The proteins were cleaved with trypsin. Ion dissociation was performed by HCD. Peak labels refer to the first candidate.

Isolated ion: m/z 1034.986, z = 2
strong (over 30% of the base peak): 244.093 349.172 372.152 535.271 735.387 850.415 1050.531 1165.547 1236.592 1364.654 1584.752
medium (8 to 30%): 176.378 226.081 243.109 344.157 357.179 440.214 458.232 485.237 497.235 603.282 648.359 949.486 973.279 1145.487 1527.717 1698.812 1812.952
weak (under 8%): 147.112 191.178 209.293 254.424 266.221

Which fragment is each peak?
147.112 y(1); 349.172 y(3); 535.271 y(5); 648.359 y(6); 735.387 y(7); 850.415 y(8); 949.486 y(9); 1050.531 y(10); 1165.547 y(11); 1236.592 y(12); 1364.654 y(14); 1527.717 y(15); 1584.752 y(16); 243.109 b(3); 372.152 b(4); 485.237 b(5); 226.081 b(3)-NH3; 344.157 a(4); 244.093 int. NE; 357.179 int. NEI

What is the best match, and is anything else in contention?
1. GANEIGYGAADTVN(+0.98)SISVSDK | firm

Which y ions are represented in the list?
y1, y3, y5, y6, y7, y8, y9, y10, y11, y12, y14, y15 and y16.

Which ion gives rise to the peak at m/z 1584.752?
For m/z 1584.752, the assignment is y(16): the last 16 residues (GYGAADTVNSISVSDK), charge 1+.

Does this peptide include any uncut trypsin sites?
There are none.

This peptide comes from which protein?
Porin (Bd0425, Q6MQN6, Bdellovibrio bacteriovorus), residues 282 to 302.